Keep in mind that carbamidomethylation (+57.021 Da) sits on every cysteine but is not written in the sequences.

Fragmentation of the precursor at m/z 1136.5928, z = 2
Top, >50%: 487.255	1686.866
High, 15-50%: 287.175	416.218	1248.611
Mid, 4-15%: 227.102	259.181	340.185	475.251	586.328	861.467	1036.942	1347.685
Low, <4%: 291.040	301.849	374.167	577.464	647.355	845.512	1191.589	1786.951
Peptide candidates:
1. (+26.02)-IFEAVPELVGGSADLTGSNLTR: 40%
Annotation: b4 (487.255) | y17 (1686.866) | b3 (416.218) | y13 (1248.611) | b2 (287.175) | a2 (259.181) | y8 (861.467) | y14 (1347.685) | b5 (586.328) | int PEL (340.185) | int PE (227.102) | y12 (1191.589) | y6 (647.355)

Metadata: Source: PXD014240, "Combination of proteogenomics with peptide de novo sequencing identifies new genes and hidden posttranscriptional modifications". Taxon: Sordaria macrospora. Sample details: strain: R19027 (wild type); genotype: wild type; genome: PRJNA391581; material: mycelium; time: 7 days; medium: BMM liquid medium; method: trypsin digestion, pH 8. The protease here was trypsin.